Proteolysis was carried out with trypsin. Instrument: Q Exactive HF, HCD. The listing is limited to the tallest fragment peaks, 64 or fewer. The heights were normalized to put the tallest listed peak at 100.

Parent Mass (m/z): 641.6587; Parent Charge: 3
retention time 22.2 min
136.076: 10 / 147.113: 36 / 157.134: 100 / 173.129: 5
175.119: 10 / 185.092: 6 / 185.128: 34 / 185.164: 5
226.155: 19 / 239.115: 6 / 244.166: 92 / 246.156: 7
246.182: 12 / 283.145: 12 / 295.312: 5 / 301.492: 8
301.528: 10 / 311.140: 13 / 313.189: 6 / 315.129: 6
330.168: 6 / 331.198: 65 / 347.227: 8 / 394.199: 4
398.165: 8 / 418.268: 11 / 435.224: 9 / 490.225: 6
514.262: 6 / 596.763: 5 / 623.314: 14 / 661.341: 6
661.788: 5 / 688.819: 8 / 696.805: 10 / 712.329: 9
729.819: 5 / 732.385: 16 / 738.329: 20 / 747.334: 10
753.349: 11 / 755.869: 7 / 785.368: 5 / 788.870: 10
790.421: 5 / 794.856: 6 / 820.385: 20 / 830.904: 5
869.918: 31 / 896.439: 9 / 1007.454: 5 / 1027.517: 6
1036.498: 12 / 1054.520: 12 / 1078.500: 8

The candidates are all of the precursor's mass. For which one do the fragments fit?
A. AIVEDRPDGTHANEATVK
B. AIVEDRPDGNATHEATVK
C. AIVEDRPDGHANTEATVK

Option A. b and y ions with a match: 18 for A, 14 for B and 14 for C.

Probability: 0.99
Matched peaks:
y1: 147.113
a2: 157.134
b2: 185.128
int TH: 239.115
y2: 246.182
int ANE: 315.129
y3: 347.227
y4: 418.268
y8++: 435.224
y10++: 514.262
y6: 661.341
b13++: 688.819
y7: 732.385
b14++: 753.349
y14++: 755.869
b15++: 788.870
y15++: 820.385
y16++: 869.918
b8: 896.439
y10: 1027.517
b10-H2O: 1036.498
b10: 1054.520